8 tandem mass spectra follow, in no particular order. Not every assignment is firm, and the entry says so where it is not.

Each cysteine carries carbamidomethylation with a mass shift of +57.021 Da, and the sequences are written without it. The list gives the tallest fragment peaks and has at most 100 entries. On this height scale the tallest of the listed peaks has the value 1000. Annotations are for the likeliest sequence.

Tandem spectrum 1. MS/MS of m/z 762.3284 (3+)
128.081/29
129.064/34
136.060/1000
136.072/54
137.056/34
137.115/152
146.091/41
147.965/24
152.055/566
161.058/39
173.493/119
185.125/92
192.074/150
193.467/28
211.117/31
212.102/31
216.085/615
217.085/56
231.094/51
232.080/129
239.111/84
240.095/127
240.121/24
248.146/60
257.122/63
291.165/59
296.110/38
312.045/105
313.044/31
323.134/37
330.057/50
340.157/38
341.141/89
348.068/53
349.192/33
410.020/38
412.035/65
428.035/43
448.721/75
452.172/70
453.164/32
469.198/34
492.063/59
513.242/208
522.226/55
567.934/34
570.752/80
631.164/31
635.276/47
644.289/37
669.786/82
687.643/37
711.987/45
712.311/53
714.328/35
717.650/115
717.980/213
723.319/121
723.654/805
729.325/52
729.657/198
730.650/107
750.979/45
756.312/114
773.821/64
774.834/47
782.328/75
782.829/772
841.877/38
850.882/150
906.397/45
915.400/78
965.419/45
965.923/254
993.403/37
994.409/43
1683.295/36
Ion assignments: 185.125: y(1) | 239.111: b(2)-H2O | 240.095: b(2)-NH3 | 257.122: b(2) | 291.165: y(4)^2 | 340.157: b(3)-H2O | 341.141: b(3)-NH3 | 448.721: y(6)^2 | 469.198: b(4)-H2O | 513.242: y(7)^2 | 570.752: y(8)^2 | 635.276: y(9)^2 | 669.786: y(10)-H3PO4^2 | 729.657: precursor-H3PO4^3 | 756.312: precursor-H2O^3 | 782.829: y(12)-H3PO4^2 | 850.882: y(13)-H3PO4^2 | 915.400: y(14)-H3PO4^2 | 965.923: y(15)-H3PO4^2
Best hit: QQTEK[Label:13C(6)15N(2)]PES[Phospho]EDEWER[Label:13C(6)15N(4)]TER[Label:13C(6)15N(4)] - 0.99
Cleavages seen: 7 of 16

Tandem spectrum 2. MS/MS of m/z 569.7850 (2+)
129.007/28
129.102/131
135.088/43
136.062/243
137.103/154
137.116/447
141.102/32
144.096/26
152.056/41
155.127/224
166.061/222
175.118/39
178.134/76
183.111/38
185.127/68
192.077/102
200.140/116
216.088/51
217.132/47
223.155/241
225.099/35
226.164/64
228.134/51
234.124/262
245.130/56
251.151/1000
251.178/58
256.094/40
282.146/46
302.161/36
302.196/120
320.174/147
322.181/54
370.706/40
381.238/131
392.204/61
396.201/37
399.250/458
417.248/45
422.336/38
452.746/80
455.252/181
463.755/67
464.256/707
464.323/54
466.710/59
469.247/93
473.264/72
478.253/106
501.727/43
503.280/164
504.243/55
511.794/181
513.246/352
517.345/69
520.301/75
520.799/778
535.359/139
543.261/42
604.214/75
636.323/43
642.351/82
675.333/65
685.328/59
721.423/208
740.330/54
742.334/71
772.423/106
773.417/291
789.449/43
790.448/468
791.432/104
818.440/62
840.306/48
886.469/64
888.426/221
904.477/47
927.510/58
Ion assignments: 137.116: y(1)-H2O | 155.127: y(1) | 217.132: internal-PF-CO | 223.155: a(2) | 245.130: internal-PF | 251.151: b(2) | 302.196: y(2) | 320.174: b(3)-H3PO4 | 381.238: y(3)-H2O | 399.250: y(3) | 464.256: y(8)-H3PO4^2 | 504.243: y(8)-H2O^2 | 513.246: y(8)^2 | 517.345: y(4)-H2O | 520.799: precursor-H3PO4^2 | 535.359: y(4) | 604.214: b(5) | 642.351: b(6)-H3PO4 | 721.423: y(6) | 740.330: b(6) | 790.448: y(7)-H3PO4 | 886.469: b(8)-H3PO4 | 888.426: y(7) | 927.510: y(8)-H3PO4
Best hit: LHS[Phospho]GEK[Label:13C(6)15N(2)]PFK[Label:13C(6)15N(2)] - 0.65 or IHS[Phospho]GEK[Label:13C(6)15N(2)]PFK[Label:13C(6)15N(2)] - 0.30

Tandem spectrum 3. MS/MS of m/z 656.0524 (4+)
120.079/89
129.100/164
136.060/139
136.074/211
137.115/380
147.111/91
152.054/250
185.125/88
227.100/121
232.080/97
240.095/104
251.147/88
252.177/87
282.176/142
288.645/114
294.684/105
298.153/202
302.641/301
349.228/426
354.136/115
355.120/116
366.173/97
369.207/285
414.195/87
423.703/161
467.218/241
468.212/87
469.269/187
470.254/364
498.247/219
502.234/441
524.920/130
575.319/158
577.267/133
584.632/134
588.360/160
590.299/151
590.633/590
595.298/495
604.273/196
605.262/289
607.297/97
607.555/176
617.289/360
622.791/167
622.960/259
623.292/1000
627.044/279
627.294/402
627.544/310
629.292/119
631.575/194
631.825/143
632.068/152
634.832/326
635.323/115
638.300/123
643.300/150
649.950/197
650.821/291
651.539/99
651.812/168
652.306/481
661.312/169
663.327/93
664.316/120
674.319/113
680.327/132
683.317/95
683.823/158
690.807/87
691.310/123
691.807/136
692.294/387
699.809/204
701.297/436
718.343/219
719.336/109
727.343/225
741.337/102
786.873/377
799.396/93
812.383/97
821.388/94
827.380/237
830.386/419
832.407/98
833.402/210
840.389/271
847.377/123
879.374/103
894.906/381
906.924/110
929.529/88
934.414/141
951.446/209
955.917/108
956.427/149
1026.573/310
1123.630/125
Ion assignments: 136.074: immonium Y | 185.125: y(1) | 240.095: b(2)-NH3 | 282.176: y(2) | 298.153: y(5)^2 | 302.641: b(5)-H2O^2 | 354.136: b(3)-H2O | 355.120: b(3)-NH3 | 366.173: internal-DLH | 369.207: y(3) | 414.195: y(7)-H3PO4^2 | 423.703: b(7)-H2O^2 | 467.218: b(4)-H2O | 498.247: y(4) | 595.298: y(5) | 604.273: b(5)-H2O | 605.262: b(5)-NH3 | 651.539: precursor-H2O^4 | 664.316: y(6)-H3PO4 | 674.319: y(11)-H3PO4^2 | 718.343: b(6)-NH3 | 719.336: b(6)-NH3+i | 727.343: b(12)-NH3^2 | 786.873: y(13)-H3PO4^2 | 827.380: y(7)-H3PO4 | 830.386: y(14)-H3PO4^2 | 840.389: b(14)-NH3^2 | 847.377: b(7)-NH3 | 879.374: y(14)^2 | 894.906: y(15)-H3PO4^2 | 934.414: b(8)-NH3 | 951.446: b(8) | 956.427: y(8)-H3PO4
Best hit: QQDLHLESPQR[Label:13C(6)15N(4)]QPEYS[Phospho]PESPR[Label:13C(6)15N(4)] - 0.99
Cleavages seen: 7 of 20

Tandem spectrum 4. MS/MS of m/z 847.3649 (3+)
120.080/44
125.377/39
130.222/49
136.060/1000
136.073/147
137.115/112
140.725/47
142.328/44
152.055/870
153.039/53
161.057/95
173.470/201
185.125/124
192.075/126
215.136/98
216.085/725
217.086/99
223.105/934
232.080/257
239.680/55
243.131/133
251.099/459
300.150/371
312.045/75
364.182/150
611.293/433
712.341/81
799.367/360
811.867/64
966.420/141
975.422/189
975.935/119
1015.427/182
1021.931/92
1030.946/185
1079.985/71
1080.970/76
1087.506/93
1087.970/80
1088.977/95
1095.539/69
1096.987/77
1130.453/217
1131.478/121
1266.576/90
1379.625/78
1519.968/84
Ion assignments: 136.073: immonium Y | 185.125: y(1) | 215.136: internal-LE-CO | 223.105: a(2) | 243.131: internal-LE | 251.099: b(2) | 300.150: y(2) | 364.182: b(3) | 611.293: y(5) | 712.341: y(6) | 799.367: y(7) | 975.422: y(18)-H3PO4^2 | 975.935: y(18)-H3PO4^2+i | 1130.453: y(10) | 1266.576: y(11)
Best hit: SYLEGS[Phospho]SDNQLK[Label:13C(6)15N(2)]DSESTPVDDR[Label:13C(6)15N(4)] - 0.50 or SYLEGSS[Phospho]DNQLK[Label:13C(6)15N(2)]DSESTPVDDR[Label:13C(6)15N(4)] - 0.45

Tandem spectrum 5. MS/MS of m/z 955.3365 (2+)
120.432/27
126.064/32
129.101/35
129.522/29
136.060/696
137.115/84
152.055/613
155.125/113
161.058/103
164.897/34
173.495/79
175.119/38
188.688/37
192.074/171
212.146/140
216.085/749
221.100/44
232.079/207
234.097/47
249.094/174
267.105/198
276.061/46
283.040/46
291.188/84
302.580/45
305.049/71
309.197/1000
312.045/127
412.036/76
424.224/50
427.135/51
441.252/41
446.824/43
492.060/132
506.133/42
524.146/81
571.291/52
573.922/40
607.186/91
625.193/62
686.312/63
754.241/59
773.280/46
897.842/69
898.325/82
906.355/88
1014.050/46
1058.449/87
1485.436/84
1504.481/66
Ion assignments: 137.115: y(1)-H2O | 155.125: y(1) | 212.146: y(2) | 249.094: b(2)-H2O | 267.105: b(2) | 291.188: y(3)-H2O | 309.197: y(3) | 424.224: y(4) | 427.135: b(3) | 524.146: b(4)-H2O | 571.291: y(5) | 625.193: b(5)-H3PO4 | 686.312: y(6) | 754.241: b(6)-H3PO4 | 773.280: y(14)-H3PO4^2 | 1058.449: y(10)
Best hit: EHCDT[Phospho]EGEADDFDPGK[Label:13C(6)15N(2)] - 0.99
Cleavages seen: 9 of 15

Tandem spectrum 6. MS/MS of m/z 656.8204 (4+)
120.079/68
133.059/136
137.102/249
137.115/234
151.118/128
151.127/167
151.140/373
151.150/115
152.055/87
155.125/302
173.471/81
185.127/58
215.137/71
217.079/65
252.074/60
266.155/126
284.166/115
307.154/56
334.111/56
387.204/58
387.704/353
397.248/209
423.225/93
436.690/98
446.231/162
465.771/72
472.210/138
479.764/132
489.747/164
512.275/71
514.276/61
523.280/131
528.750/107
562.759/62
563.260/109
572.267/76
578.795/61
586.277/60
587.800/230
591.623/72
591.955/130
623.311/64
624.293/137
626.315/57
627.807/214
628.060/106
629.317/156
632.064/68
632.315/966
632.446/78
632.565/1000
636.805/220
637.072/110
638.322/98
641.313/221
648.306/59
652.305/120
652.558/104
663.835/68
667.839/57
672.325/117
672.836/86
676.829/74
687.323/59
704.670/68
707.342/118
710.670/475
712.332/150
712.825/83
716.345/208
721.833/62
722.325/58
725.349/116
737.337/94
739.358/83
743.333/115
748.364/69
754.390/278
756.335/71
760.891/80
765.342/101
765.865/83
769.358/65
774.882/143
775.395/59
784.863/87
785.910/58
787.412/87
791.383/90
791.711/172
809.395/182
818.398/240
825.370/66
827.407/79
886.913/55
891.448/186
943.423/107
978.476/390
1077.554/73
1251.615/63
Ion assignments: 137.115: y(1)-H2O | 155.125: y(1) | 185.127: internal-AL | 217.079: internal-SE | 266.155: y(2)-H2O | 284.166: y(2) | 307.154: b(4)^2 | 334.111: b(2) | 387.704: b(7)-H3PO4^2 | 397.248: y(3) | 423.225: b(8)-H3PO4^2 | 436.690: b(7)^2 | 446.231: y(7)^2 | 472.210: b(8)^2 | 479.764: b(9)-H3PO4^2 | 489.747: y(8)^2 | 512.275: y(4) | 523.280: b(10)-H3PO4^2 | 528.750: b(9)^2 | 563.260: b(10)-H2O^2 | 572.267: b(10)^2 | 587.800: b(11)-H3PO4^2 | 626.315: y(11)^2 | 632.315: precursor-H3PO4^4 | 632.565: precursor-H3PO4^4+i | 638.322: b(12)-H3PO4^2 | 641.313: y(5) | 652.305: y(18)^3 | 652.558: precursor-NH3^4 | 667.839: y(12)-H2O^2 | 676.829: y(12)^2 | 687.323: b(12)^2 | 721.833: b(13)-H2O^2 | 722.325: b(13)-NH3^2 | 725.349: b(14)-H3PO4^2 | 743.333: b(20)^3 | 754.390: y(6) | 765.342: b(14)-H2O^2 | 774.882: b(15)-H3PO4^2 | 775.395: b(15)-H3PO4^2+i | 784.863: y(14)^2 | 818.398: b(16)-H3PO4^2 | 891.448: y(7) | 943.423: b(8) | 978.476: y(8) | 1077.554: y(9) | 1251.615: y(11)
Best hit: R[Label:13C(6)15N(4)]S[Phospho]LR[Label:13C(6)15N(4)]GSDALSETSSVSHIEDLEK[Label:13C(6)15N(2)] - 0.80 or R[Label:13C(6)15N(4)]SLR[Label:13C(6)15N(4)]GS[Phospho]DALSETSSVSHIEDLEK[Label:13C(6)15N(2)] - 0.15

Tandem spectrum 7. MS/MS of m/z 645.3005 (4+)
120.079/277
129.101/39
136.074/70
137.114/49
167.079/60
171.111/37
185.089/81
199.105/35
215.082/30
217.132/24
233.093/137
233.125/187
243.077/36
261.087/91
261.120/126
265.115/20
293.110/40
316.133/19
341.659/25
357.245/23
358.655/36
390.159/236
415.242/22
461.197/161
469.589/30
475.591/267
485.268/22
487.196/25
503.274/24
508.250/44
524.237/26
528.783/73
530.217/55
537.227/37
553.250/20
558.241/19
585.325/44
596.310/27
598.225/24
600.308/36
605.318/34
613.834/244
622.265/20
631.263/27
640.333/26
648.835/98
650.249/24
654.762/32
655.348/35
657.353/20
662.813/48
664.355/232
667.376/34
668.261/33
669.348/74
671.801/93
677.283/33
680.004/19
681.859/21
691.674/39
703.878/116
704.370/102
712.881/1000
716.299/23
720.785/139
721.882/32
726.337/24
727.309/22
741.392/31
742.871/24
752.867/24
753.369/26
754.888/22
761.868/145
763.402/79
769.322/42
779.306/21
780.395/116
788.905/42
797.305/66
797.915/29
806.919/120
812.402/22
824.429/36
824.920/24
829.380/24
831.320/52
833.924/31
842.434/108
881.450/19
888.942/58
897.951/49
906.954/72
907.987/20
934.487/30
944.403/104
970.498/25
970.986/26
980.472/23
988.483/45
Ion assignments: 120.079: immonium F | 129.101: y(1)-H2O | 136.074: immonium Y | 171.111: internal-GI | 199.105: internal-TP | 233.093: a(2) | 233.125: internal-PY-CO | 243.077: b(2)-H2O | 261.087: b(2) | 261.120: internal-PY | 265.115: internal-YE-CO | 293.110: internal-YE | 357.245: y(3) | 390.159: internal-PYE | 415.242: y(6)^2 | 461.197: internal-PYEA | 485.268: y(8)-H3PO4^2 | 487.196: b(4)-H2O | 508.250: y(13)^3 | 528.783: y(9)-H3PO4^2 | 537.227: internal-FPYE | 585.325: y(10)-H3PO4^2 | 613.834: y(11)-H3PO4^2 | 650.249: b(5)-H2O | 662.813: y(11)^2 | 664.355: y(12)-H3PO4^2 | 668.261: b(5) | 712.881: y(13)-H3PO4^2 | 752.867: y(13)-H2O^2 | 753.369: y(13)-NH3^2 | 761.868: y(13)^2 | 763.402: y(14)-H3PO4^2 | 769.322: a(6) | 779.306: b(6)-H2O | 797.305: b(6) | 806.919: y(15)-H3PO4^2 | 812.402: y(14)^2 | 842.434: y(16)-H3PO4^2 | 906.954: y(17)-H3PO4^2 | 988.483: y(18)-H3PO4^2
Best hit: EMFPYEASTPTGISAS[Phospho]CRRPIK - 0.55 or EMFPYEASTPTGIS[Phospho]ASCRRPIK - 0.40

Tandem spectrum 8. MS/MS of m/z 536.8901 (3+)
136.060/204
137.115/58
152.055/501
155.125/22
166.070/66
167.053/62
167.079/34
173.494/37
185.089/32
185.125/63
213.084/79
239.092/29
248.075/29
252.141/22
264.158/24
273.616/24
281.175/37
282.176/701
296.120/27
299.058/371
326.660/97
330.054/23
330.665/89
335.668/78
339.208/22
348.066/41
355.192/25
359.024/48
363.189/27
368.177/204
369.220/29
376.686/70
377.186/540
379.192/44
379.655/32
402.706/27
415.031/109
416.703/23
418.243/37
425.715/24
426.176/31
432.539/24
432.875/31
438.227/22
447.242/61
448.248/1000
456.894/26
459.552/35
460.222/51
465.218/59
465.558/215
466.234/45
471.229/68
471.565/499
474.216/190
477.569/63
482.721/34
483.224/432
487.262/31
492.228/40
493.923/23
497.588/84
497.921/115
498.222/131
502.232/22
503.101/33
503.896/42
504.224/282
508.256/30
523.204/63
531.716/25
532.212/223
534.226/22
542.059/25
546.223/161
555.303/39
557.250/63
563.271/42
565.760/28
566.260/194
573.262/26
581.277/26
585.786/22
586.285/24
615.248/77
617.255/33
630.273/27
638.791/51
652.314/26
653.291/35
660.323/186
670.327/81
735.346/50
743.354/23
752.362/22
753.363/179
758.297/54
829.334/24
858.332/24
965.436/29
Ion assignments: 185.089: internal-PD-CO | 185.125: y(1) | 213.084: internal-PD | 252.141: b(2) | 273.616: y(4)^2 | 282.176: y(2) | 326.660: b(5)-H2O^2 | 330.665: y(6)-H3PO4^2 | 335.668: b(5)^2 | 377.186: b(6)-H3PO4^2 | 379.655: y(6)^2 | 418.243: b(3) | 425.715: b(7)-H3PO4^2 | 426.176: b(6)^2 | 448.248: y(4)-H3PO4 | 483.224: b(8)-H3PO4^2 | 504.224: precursor-H3PO4^3 | 523.204: b(8)-H2O^2 | 532.212: b(8)^2 | 534.226: internal-DR[Label:13C(6)15N(4)]HD | 546.223: y(4) | 555.303: b(4) | 563.271: y(5)-H3PO4 | 615.248: b(10)-H3PO4^2 | 630.273: y(10)-H3PO4^2 | 652.314: b(5)-H2O | 660.323: y(6)-H3PO4 | 670.327: b(5) | 753.363: b(6)-H3PO4 | 758.297: y(6) | 965.436: b(8)-H3PO4
Best hit: K[Label:13C(6)15N(2)]DR[Label:13C(6)15N(4)]HDT[Phospho]PDPS[Phospho]PR[Label:13C(6)15N(4)] - 0.99
Cleavages seen: 8 of 11

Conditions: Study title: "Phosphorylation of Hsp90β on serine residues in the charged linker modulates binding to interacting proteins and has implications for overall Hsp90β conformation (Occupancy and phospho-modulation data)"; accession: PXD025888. Sample from Homo sapiens. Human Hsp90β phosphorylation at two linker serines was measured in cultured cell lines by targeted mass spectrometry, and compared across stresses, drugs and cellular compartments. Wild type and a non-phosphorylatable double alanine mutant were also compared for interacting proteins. What were the spectra measured on? Orbitrap Fusion.